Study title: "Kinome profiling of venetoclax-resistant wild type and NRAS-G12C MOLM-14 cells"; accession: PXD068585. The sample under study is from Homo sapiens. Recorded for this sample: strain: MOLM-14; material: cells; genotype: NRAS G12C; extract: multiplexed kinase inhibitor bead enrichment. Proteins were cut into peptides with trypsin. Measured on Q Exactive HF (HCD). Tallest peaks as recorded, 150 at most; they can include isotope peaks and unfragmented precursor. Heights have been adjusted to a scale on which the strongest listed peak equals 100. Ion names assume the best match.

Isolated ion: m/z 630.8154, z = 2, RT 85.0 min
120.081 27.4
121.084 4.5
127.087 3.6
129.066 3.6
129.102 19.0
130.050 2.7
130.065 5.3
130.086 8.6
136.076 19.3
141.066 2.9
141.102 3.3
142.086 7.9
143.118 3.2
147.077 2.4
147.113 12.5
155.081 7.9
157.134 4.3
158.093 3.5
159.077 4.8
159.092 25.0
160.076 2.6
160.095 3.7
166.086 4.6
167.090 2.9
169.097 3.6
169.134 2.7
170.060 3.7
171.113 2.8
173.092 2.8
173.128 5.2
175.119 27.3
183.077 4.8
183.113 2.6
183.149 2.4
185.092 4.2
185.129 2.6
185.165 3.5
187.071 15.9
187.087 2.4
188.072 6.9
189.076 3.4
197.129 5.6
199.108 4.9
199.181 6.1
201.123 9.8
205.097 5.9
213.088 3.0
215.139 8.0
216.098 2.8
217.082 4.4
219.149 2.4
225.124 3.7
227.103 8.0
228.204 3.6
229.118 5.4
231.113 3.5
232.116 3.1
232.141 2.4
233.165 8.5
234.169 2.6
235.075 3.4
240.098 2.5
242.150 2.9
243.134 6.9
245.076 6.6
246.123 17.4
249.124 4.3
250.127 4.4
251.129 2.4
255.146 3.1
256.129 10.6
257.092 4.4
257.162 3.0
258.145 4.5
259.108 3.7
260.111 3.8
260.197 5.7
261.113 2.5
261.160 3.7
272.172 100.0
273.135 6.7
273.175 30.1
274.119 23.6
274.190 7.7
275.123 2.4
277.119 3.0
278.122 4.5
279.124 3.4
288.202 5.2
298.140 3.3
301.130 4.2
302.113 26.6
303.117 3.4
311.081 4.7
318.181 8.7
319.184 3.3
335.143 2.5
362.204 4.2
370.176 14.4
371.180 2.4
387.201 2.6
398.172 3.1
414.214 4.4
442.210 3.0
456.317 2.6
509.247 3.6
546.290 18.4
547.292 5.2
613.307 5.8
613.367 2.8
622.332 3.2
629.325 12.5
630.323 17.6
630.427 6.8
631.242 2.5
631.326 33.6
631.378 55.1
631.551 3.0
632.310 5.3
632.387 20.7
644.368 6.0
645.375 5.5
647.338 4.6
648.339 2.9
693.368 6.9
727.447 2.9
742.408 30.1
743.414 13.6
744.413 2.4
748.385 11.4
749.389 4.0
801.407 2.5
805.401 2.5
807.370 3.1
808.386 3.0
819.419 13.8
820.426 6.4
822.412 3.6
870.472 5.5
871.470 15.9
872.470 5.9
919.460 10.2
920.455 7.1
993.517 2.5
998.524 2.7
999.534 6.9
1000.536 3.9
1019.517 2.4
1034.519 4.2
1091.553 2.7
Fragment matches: 147.113: y(1), 362.204: y(3), 546.290: y(5), 647.338: y(6), 748.385: y(7), 819.419: y(8), 142.086: b(1), 256.129: b(2), 442.210: b(3), 129.102: y(1)-H2O, 130.086: y(1)-NH3, 257.162: y(2)-H2O, 258.145: y(2)-NH3, 801.407: y(8)-H2O, 414.214: a(3), 159.092: imm. W, 160.095: imm. W isotope, 547.292: y(5) isotope, 648.339: y(6) isotope, 749.389: y(7) isotope, 820.426: y(8) isotope
Sequence: (ac)-VNWATTPSSQK [0.90]
PTMs: acetylation on the N-terminus; Molecular formula: C55H85N15O19; Calculated monoisotopic mass: 1259.6146 Da; Precursor mass error: +1.3 ppm; Explained intensity: 15%; Bond coverage: 8 of 10; Precursor neutral mass: 1259.616 Da; Order not fixed by the main ion series: P7-S8, S9-Q10